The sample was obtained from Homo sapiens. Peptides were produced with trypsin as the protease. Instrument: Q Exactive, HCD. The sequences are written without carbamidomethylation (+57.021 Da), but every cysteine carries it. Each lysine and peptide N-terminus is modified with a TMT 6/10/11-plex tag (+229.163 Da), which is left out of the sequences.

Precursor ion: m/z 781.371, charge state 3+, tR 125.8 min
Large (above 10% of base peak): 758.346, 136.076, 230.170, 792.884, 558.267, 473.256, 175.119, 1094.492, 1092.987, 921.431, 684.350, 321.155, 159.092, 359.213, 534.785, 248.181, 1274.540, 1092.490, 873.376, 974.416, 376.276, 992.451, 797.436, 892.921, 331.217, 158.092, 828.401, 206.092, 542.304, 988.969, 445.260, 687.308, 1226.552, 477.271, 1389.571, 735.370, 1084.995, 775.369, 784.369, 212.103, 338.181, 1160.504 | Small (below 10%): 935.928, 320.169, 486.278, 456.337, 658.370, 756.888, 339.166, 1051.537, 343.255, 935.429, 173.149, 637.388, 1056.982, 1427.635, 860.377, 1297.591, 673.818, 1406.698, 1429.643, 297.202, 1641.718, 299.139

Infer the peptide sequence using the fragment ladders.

The 3+ precursor at m/z 781.371 corresponds to a neutral mass of 2341.091 Da.

y series (read from the C-terminus; start 19.018, water plus a proton):
y1 175.119: +156.101 = R
y2 338.181: +163.062 = Y
y4 558.267: +220.086 = a gap that may be G + Y (this step gives no order)
y5 687.308: +129.041 = E
y6 758.346: +71.038 = A
y7 873.376: +115.030 = D
y8 974.416: +101.040 = T
y9 1160.504: +186.088 = W
y10 1274.540: +114.036 = N
y11 1389.571: +115.031 = D
What remains between the final y ion and the whole peptide (MH+)? 952.53 = a gap (residues unknown)

From a start of one proton (1.007), the b ions read from the N-terminal end:
b1 359.213: +358.206 = E with the terminal +229.16
b2 473.256: +114.043 = N
b4 684.350: +211.094 = a gap that may be N + P (this step gives no order)
b5 797.436: +113.086 = L/I

Joining the ladders at b 797.436 and y 1389.571: 156.10 = R

The steps fix EN[211.094 Da]LRDNWTDAE[220.086 Da]YR, where a mass stands for residues that they leave open. L = Leu or Ile.

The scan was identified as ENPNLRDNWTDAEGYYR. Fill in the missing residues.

211.094 Da is PN, whose residues add up to 211.096.
220.086 Da is GY, whose residues add up to 220.085.
Its calculated mass is 2341.093 Da, and the precursor gives 2341.091.

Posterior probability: 99%
Explained peaks: 136.076 (Y immonium), 158.092 (y1-NH3), 159.092 (W immonium), 175.119 (y1), 212.103 (internal NP), 230.170 (whole tag), 320.169 (y2-H2O), 321.155 (y2-NH3), 331.217 (a1), 338.181 (y2), 359.213 (b1), 445.260 (a2), 473.256 (b2), 477.271 (b6 2+), 534.785 (b7 2+), 558.267 (y4), 684.350 (b4), 687.308 (y5), 735.370 (b10 2+), 758.346 (y6), 775.369 (precursor-H2O 3+), 784.369 (b11-NH3 2+), 792.884 (b11 2+), 797.436 (b5), 828.401 (b12 2+), 873.376 (y7), 892.921 (b13 2+), 921.431 (b14 2+), 935.429 (y15 2+), 935.928 (y15 2+ isotope), 974.416 (y8), 992.451 (y16 2+), 1051.537 (b7-NH3), 1160.504 (y9), 1274.540 (y10), 1389.571 (y11), 1641.718 (y13-NH3)